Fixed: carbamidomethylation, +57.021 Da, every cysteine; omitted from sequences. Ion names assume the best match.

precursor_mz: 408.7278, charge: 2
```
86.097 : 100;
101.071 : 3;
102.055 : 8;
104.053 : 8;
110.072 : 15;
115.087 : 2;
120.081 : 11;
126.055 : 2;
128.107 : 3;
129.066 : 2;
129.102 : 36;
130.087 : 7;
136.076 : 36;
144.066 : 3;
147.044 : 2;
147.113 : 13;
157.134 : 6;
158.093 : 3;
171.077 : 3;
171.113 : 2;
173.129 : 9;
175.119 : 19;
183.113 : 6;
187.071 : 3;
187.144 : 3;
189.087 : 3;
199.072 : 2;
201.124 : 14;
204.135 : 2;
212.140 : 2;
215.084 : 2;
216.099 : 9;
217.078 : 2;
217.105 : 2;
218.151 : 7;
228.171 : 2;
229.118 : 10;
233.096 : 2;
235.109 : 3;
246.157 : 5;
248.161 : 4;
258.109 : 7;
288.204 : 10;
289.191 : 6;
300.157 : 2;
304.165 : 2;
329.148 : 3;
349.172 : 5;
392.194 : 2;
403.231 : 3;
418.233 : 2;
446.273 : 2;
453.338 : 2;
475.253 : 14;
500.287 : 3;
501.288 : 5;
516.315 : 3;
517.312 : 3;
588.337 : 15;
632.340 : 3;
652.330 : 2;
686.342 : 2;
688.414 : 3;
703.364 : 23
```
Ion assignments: 147.113 y1, 218.151 y2, 289.191 y3, 418.233 y4, 475.253 y5, 588.337 y6, 703.364 y7, 229.118 b2, 129.102 y1-H2O, 130.087 y1-NH3, 686.342 y7-NH3, 652.330 b7-H2O, 201.124 a2, 171.113 int. IG, 187.071 int. GE, 258.109 int. GEA, 300.157 int. IGE, 329.148 int. GEAA, 86.097 immonium L/I, 102.055 immonium E
Proposed peptide: IDIGEAAK, secure
Modifications: none | Molecular formula: C35H61N9O13 | Calculated monoisotopic mass: 815.4389 Da | Cleavages seen: 7 of 7 | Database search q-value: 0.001 | Residues the ladder does not order: none

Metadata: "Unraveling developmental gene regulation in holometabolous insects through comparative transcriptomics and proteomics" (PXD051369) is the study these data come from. In terms of species, the sample is from Bombyx mori. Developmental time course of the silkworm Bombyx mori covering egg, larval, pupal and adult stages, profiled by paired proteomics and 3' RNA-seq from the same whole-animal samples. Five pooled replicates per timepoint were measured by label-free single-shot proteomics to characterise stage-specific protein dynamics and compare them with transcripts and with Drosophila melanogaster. Peptides were generated by digestion with trypsin. MS instrument: Orbitrap Exploris 480 | fragmentation: HCD.